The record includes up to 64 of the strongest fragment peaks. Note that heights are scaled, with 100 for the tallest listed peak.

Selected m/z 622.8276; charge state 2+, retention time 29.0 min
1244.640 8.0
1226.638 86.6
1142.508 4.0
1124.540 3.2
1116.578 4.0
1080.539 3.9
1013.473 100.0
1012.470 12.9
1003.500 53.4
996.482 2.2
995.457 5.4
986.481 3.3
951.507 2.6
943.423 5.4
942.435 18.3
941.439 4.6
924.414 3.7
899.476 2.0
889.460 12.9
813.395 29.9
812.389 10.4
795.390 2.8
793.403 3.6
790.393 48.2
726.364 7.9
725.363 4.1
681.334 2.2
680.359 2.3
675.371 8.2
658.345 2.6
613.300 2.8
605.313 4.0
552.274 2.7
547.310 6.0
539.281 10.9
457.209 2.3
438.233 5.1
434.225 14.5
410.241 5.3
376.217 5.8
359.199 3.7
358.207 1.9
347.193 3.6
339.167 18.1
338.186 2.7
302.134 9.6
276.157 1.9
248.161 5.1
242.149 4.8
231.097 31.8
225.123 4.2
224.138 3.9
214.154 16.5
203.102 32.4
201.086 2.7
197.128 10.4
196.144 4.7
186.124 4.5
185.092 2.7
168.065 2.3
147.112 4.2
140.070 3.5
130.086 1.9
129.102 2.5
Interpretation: QINVDQISAEK
Reliability: very high
Mods: none; Formula: C52H89N15O20; Precursor error: -0.1 ppm; Explained intensity: 34%; Cleavages seen: 10 of 10; Protein match: Regulatory protein zeste (z, P09956); Protein positions: 266-276; Cleavage: one end was not made by the enzyme; Residues whose order the peaks leave open: none
Explained peaks:
1244.640 8.0 <parent>
1226.638 86.6 <?>
1142.508 4.0 <?>
1124.540 3.2 <?>
1116.578 4.0 <y10>
1080.539 3.9 <b10-H2O>
1013.473 100.0 <?>
1012.470 12.9 <?>
1003.500 53.4 <y9>
996.482 2.2 <?>
995.457 5.4 <?>
986.481 3.3 <y9-NH3>
951.507 2.6 <b9-H2O>
943.423 5.4 <?>
942.435 18.3 <?>
941.439 4.6 <?>
924.414 3.7 <?>
899.476 2.0 <?>
889.460 12.9 <y8>
813.395 29.9 <?>
812.389 10.4 <?>
795.390 2.8 <?>
793.403 3.6 <?>
790.393 48.2 <y7>
726.364 7.9 <?>
725.363 4.1 <?>
681.334 2.2 <?>
680.359 2.3 <?>
675.371 8.2 <y6>
658.345 2.6 <y6-NH3>
613.300 2.8 <?>
605.313 4.0 <?>
552.274 2.7 <b5-H2O>
547.310 6.0 <y5>
539.281 10.9 <?>
457.209 2.3 <?>
438.233 5.1 <b4-NH3>
434.225 14.5 <y4>
410.241 5.3 <?>
376.217 5.8 <?>
359.199 3.7 <?>
358.207 1.9 <?>
347.193 3.6 <y3>
339.167 18.1 <b3-NH3>
338.186 2.7 <y6++>
302.134 9.6 <?>
276.157 1.9 <y2>
248.161 5.1 <?>
242.149 4.8 <b2>
231.097 31.8 <?>
225.123 4.2 <b2-NH3>
224.138 3.9 <b2-H2O>
214.154 16.5 <a2>
203.102 32.4 <?>
201.086 2.7 <?>
197.128 10.4 <?>
196.144 4.7 <?>
186.124 4.5 <?>
185.092 2.7 <?>
168.065 2.3 <?>
147.112 4.2 <y1>
140.070 3.5 <?>
130.086 1.9 <y1-NH3>
129.102 2.5 <y1-H2O>

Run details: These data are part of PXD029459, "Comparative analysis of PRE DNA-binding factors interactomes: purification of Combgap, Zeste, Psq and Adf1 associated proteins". Sample origin: Drosophila melanogaster. Experimental condition: strain: S2 cells; material: nuclear extract; extract: immunoprecipitation eluate. Digestion was done with trypsin. Instrument | Orbitrap Fusion Lumos.